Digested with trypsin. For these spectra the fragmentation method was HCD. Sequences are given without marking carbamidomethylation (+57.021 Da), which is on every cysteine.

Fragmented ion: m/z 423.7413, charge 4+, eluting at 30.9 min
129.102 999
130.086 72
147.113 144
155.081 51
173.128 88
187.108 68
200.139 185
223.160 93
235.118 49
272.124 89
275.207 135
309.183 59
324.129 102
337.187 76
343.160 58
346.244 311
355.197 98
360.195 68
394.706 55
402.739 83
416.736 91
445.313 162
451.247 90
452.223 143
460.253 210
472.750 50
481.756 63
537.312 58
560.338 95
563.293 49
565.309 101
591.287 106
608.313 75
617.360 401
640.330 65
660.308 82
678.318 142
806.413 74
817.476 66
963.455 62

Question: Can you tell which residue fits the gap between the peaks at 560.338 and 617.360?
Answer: The interval measures 57.022 and matches glycine (G), residue mass 57.021.

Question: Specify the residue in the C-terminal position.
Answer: Lysine (K)

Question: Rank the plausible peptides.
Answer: [Carbamyl]-IKGEHPGLSIGDVAKK
Conf.: 0.99

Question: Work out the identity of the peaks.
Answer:
129.102,a_1
130.086,y_1-NH3
147.113,y_1
155.081,internal PG
200.139,internal AK
223.160,y_4++
235.118,internal HP
272.124,internal GDV
275.207,y_2
309.183,y_6++
324.129,internal GEH
343.160,internal GDVA
346.244,y_3
355.197,internal PGLS
445.313,y_4
452.223,internal KGEH
472.750,b_9-H2O++
481.756,b_9++
560.338,y_5
591.287,b_5-NH3
608.313,b_5
617.360,y_6
817.476,y_8